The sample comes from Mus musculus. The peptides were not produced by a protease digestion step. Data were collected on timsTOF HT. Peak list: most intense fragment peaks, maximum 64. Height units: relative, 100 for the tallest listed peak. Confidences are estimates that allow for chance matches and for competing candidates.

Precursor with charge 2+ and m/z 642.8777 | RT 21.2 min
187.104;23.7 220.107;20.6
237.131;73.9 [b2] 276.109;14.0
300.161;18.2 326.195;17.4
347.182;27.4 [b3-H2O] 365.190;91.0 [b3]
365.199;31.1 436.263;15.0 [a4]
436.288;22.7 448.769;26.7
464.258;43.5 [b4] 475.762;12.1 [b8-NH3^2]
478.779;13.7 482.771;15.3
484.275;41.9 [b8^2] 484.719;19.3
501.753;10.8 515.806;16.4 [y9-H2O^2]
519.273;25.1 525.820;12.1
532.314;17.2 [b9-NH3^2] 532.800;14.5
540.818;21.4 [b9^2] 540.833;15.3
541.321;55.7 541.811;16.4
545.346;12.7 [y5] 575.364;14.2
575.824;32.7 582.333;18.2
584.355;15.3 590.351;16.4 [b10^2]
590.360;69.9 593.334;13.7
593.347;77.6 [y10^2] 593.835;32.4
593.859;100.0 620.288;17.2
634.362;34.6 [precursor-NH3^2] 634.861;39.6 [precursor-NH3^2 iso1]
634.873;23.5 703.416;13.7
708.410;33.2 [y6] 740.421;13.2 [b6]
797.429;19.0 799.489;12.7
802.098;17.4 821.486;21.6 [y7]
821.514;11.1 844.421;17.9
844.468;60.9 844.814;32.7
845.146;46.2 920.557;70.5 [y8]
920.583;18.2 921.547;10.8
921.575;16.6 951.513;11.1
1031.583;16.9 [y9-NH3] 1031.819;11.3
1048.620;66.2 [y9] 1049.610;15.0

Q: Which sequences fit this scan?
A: VHQVLYRALVS (prob. 99%)

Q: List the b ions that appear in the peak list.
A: b2, b3, b4, b6, b8, b9 and b10.

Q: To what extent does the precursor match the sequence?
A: The expected m/z is 642.8748, making the error +4.5 ppm.

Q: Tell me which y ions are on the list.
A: y5, y6, y7, y8, y9 and y10.

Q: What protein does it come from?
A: Thiosulfate sulfurtransferase (Tst, P52196), residues 2 to 12.